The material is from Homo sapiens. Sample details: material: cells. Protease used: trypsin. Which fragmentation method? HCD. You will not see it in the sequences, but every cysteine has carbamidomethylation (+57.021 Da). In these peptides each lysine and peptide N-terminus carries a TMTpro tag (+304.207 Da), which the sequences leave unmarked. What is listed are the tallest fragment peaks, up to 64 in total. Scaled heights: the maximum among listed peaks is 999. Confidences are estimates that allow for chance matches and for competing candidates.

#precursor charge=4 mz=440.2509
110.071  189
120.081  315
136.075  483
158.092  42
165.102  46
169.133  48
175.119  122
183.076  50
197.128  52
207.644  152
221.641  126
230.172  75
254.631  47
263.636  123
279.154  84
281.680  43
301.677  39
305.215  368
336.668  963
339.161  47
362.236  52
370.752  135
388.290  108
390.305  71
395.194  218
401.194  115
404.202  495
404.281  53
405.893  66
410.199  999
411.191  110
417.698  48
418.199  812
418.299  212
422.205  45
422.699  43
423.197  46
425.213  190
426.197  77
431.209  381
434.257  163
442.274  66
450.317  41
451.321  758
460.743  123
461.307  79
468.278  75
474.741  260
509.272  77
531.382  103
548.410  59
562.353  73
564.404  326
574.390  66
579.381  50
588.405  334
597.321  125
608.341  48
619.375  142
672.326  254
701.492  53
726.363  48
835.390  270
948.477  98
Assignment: HDDYLVM(ox)LK [0.99]
PTMs: oxidation on M7
Formula: C67[13C]14H130N14[15N]4O22S
Bond coverage: 7 of 8
Source protein: RNA transcription, translation and transport factor protein (RTRAF, Q9Y224)
Position in protein: 146-154
Species: Homo sapiens
Peak assignments: {"b3++": 336.668, "b4++": 418.199, "y1": 451.321, "Imm-Y": 136.075, "whole tag": 305.215, "y2": 564.404, "b4": 835.390, "b5++": 474.741, "b3": 672.326, "Imm-H": 110.071, "b1++": 221.641, "b5": 948.477, "b2++": 279.154, "b1": 442.274}